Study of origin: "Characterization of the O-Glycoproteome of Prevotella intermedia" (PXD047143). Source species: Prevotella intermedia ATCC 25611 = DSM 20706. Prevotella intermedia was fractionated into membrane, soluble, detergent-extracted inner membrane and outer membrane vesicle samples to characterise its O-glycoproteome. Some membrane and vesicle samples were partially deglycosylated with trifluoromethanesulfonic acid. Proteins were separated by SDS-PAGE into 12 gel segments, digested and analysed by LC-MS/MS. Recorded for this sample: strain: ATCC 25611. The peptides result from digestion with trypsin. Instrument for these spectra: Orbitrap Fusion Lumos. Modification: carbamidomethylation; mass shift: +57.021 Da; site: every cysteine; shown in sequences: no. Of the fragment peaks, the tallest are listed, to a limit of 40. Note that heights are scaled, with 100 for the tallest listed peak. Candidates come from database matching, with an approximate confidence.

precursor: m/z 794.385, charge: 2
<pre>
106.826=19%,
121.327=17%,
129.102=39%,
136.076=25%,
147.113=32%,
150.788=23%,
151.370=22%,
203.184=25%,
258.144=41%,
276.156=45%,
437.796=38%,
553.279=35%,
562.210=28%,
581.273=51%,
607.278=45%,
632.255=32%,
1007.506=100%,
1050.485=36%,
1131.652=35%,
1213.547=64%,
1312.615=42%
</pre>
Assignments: y(9) at 1007.51, b(11) at 1213.55, b(5) at 581.27, y(2) at 276.16, b(11)++ at 607.28, b(12) at 1312.62, y(2)-H2O at 258.14, y(1)-H2O at 129.10, b(10) at 1050.49, y(1) at 147.11, Imm-Y at 136.08
Leading candidate: AKEDHPE(me)ASAYVEK - 0.35